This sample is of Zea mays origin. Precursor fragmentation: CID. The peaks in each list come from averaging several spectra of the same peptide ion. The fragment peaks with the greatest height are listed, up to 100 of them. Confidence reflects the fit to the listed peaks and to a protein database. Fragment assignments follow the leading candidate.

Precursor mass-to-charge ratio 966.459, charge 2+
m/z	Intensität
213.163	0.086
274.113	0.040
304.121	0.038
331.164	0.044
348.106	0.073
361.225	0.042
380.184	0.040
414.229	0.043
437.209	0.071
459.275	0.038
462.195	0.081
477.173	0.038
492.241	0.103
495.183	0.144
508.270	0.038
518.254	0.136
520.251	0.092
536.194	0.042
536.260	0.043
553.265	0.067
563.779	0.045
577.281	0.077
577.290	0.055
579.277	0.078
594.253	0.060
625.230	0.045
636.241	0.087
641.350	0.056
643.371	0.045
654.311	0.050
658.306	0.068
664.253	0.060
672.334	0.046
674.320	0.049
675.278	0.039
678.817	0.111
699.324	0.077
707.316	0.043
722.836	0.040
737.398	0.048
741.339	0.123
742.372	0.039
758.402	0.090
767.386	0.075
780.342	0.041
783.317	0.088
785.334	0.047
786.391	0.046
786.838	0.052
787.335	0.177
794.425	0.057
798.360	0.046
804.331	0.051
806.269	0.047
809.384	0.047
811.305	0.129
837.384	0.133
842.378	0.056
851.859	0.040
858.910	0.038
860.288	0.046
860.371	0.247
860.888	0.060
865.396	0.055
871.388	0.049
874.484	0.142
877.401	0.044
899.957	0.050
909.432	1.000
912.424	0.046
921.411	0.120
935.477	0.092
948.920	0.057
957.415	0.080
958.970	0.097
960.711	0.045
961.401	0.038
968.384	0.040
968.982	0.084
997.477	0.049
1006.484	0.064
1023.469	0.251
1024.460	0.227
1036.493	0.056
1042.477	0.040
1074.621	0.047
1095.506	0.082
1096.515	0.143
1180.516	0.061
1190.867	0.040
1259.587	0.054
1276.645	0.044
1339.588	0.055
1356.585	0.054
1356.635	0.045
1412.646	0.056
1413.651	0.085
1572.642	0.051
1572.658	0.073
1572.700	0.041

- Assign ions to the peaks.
  553.265 y4; 654.311 y5; 741.339 y6; 909.432 y8; 1095.506 y9; 1412.646 y12; 1572.658 y13; 786.838 y13^2; 860.371 y14^2; 520.251 b4; 674.320 b6; 837.384 b7; 1023.469 b8; 851.859 y14-17^2; 809.384 a7; 1024.460 b8 iso1; 1413.651 y12 iso1

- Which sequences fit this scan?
  VLFC[Carbamidomethyl]GPYWPASTNYTR - very high

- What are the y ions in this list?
  y4, y5, y6, y8, y9, y12, y13 and y14.

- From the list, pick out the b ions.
  b4, b6, b7 and b8.

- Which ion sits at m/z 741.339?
  The ion observed at m/z 741.339 is y6. It represents the last 6 residues (STNYTR), charge 1+.